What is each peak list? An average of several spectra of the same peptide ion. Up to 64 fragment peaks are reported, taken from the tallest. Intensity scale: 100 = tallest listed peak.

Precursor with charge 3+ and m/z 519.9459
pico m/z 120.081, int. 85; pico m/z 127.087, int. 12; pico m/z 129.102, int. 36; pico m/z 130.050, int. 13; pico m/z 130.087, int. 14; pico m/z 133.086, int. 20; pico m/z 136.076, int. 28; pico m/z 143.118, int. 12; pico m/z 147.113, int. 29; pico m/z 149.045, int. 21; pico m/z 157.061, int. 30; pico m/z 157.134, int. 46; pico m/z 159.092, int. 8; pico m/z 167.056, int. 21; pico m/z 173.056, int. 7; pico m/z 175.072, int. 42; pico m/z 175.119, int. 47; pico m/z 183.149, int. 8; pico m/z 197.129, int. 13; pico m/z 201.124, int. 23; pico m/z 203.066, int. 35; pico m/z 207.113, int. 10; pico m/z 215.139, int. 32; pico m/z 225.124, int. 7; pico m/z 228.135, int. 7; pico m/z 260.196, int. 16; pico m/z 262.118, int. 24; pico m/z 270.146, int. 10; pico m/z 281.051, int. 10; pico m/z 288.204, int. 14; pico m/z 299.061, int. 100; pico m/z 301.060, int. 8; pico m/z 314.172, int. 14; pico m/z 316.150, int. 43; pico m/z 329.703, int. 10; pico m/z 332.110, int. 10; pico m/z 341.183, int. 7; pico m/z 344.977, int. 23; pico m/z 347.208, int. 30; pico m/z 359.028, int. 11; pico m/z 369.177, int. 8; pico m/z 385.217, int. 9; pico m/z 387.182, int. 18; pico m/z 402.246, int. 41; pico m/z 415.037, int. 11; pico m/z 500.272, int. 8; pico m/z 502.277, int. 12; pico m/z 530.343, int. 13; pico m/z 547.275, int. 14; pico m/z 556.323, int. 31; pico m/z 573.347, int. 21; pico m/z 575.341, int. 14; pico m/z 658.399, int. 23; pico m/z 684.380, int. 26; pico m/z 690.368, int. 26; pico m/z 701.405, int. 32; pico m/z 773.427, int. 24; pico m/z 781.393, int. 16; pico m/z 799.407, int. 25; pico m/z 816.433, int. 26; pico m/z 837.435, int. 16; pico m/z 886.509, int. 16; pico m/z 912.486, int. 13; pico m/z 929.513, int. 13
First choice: SDLALELDGAK[Carbamyl]NLR
Chance of being right: 99%
Molecular formula: C65H112N20O24
Monoisotopic mass: 1556.8158 Da
Explained intensity: 32%
Species: Escherichia coli
Residues whose order the peaks leave open: S1-D2, A4-L5, G9-A10
Peak assignments:
| m/z | ion |
|---|---|
| 175.119 | y(1) |
| 288.204 | y(2) |
| 402.246 | y(3) |
| 573.347 | y(4) |
| 701.405 | y(6) |
| 816.433 | y(7) |
| 929.513 | y(8) |
| 203.066 | b(2) |
| 316.150 | b(3) |
| 500.272 | b(5) |
| 385.217 | y(3)-17 |
| 556.323 | y(4)-17 |
| 684.380 | y(6)-17 |
| 799.407 | y(7)-17 |
| 912.486 | y(8)-17 |
| 369.177 | b(4)-18 |
| 175.072 | a(2) |
| 314.172 | int. ALE |

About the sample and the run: Species sampled: Escherichia coli. The method of fragmentation was HCD.